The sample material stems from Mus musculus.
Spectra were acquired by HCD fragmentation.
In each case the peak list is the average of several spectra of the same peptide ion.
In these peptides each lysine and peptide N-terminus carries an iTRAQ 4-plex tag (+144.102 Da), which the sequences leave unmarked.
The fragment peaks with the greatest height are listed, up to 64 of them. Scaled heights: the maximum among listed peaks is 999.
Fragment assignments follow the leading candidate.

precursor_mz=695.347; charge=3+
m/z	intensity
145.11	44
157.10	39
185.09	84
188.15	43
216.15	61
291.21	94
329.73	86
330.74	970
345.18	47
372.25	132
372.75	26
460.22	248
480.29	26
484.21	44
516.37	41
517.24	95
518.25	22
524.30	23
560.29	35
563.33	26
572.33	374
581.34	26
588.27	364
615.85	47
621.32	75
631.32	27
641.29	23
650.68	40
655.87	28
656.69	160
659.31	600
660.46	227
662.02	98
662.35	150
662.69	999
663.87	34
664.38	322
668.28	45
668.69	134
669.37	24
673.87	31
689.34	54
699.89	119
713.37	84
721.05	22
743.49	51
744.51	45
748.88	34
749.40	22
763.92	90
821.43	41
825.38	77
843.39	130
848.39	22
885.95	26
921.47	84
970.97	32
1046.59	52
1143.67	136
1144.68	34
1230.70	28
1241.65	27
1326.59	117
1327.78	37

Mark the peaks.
{"prec-H3PO4+++": 662.69, "y3++": 330.74, "b6": 659.31, "y8-H3PO4++": 572.33, "b5": 588.27, "y10-H3PO4++": 664.38, "b3": 460.22, "y3": 660.46, "y8-H3PO4": 1143.67, "y4-H3PO4++": 372.25, "b8": 843.39, "y11-H3PO4++": 699.89, "b13-H3PO4": 1326.59, "b4": 517.24, "y1": 291.21, "y13-H3PO4++": 763.92, "int(PS)": 185.09, "y10++": 713.37, "b8-H2O": 825.38, "y8++": 621.32, "b1": 216.15, "prec-H2O+++": 689.34, "y9-H3PO4++": 615.85, "b2": 345.18, "tag ion": 145.11, "a1": 188.15, "y14-H3PO4++": 821.43, "int(PS-CO)": 157.10, "y11++": 748.88, "y8-H3PO4 isotope": 1144.68, "a6": 631.32, "y8": 1241.65, "y4-H3PO4++ isotope": 372.75, "y15-H3PO4++": 885.95, "y6-H3PO4++": 480.29, "b4 isotope": 518.25}

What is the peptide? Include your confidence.
AEDGAAPSPSSET[Phospho]PKK 98%

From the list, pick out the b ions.
b1, b2, b3, b4, b5, b6 and b8.

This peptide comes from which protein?
Myristoylated alanine-rich C-kinase substrate (Marcks, P26645), residues 131 to 146.